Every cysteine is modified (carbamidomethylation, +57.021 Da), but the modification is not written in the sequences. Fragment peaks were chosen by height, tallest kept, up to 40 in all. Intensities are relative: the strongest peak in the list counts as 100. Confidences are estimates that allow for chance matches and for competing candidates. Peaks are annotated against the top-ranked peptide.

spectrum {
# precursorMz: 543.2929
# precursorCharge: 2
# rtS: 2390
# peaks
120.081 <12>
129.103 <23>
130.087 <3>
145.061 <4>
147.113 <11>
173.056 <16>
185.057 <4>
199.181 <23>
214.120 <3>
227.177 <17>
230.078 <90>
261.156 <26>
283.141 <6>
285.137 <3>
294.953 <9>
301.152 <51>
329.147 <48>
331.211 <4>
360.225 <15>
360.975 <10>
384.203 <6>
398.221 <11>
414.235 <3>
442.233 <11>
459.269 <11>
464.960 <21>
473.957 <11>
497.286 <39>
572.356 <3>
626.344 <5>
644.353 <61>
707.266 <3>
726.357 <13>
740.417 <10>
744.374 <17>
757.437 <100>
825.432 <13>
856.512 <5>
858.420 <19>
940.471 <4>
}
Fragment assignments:
y1 +K	147.11
y2 +N	261.16
y3 +V	360.23
y4 +H	497.29
y5 +F	644.35
y6 +L	757.44
y7 +V	856.51
b2 +DG	173.06
b3 +G	230.08
b4 +V	329.15
b5 +L	442.23
b7 +FH	726.36
b8 +V	825.43
y1-H2O	129.10
y1-NH3	130.09
y6-NH3	740.42
a2	145.06
a4	301.15
a5	414.24
internal-VN	214.12
internal-FH	285.14
internal-FHV	384.20
internal-LFH	398.22
immonium F	120.08
What it could be:
1. DGGVLFHVNK, confident
Intensity explained: 78%
Neutral mass: 1084.571 Da
Order taken from the database: D1-G2

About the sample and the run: Derived from Homo sapiens. Protease: trypsin. Peptide fragmentation: HCD.